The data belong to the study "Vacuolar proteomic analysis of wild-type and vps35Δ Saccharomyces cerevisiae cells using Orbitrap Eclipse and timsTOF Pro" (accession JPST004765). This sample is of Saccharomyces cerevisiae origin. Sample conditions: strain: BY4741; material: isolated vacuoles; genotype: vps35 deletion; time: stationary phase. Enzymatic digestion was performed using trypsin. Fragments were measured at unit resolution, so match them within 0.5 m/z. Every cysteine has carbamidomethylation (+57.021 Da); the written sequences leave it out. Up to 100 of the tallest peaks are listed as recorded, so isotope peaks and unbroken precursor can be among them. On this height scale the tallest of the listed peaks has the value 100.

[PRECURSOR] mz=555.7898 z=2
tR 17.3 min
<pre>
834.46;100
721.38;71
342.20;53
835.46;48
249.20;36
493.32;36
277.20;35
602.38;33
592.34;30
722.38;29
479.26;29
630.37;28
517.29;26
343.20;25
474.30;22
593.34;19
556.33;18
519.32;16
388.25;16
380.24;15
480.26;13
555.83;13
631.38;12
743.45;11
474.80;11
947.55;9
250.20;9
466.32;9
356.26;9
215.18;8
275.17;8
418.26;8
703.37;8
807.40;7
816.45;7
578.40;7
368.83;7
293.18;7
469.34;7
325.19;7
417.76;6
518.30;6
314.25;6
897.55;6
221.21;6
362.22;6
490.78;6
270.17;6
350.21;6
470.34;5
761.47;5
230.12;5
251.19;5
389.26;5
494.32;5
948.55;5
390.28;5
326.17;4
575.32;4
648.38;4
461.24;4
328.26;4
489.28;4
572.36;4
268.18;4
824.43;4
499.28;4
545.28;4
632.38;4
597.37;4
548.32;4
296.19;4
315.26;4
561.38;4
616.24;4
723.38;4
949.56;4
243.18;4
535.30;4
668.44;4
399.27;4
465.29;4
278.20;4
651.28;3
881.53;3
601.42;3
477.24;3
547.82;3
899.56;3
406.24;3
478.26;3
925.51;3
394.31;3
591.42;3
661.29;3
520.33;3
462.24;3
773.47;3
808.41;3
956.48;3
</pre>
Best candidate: YLIEIHHW
Conf.: very high, 99%
Intensity explained: 46% | Bond coverage: 6 of 7 | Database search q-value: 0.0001 | Protein: Nitrogen permease regulator 3 (NPR3, P38742) | Location: 1139-1146 | Species: Saccharomyces cerevisiae | Neutral mass: 1109.565 Da
Labelled peaks: 249.20 (a2) | 277.20 (b2) | 342.20 (y2) | 461.24 (y3-H2O) | 474.30 (y7^2) | 479.26 (y3) | 519.32 (b4) | 520.33 (b4 isotope) | 592.34 (y4) | 703.37 (y5-H2O) | 721.38 (y5) | 722.38 (y5 isotope) | 816.45 (y6-H2O) | 834.46 (y6) | 835.46 (y6 isotope) | 947.55 (y7) | 948.55 (y7 isotope)